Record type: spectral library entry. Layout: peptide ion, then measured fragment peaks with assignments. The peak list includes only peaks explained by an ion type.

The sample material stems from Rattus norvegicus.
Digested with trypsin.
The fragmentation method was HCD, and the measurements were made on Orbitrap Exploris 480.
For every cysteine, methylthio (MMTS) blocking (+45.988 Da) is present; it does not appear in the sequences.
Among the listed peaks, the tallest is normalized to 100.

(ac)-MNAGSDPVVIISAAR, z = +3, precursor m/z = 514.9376
630.393|100 (y(6));517.309|89 (y(5));729.464|78 (y(7))
404.225|77 (y(4));288.102|43 (b(2));174.058|40 (b(1))
186.087|34 (internal-NA);146.064|33 (a(1));925.584|28 (y(9))
197.128|26 (internal-PV);185.164|23 (internal-VI-CO);158.092|22 (y(1)-NH3)
359.138|21 (b(3));175.119|20 (y(1));169.134|20 (internal-PV-CO)
213.160|14 (internal-VI);463.297|14 (y(9)(2+));317.194|13 (y(3))
416.162|12 (b(4))
How sure: 99%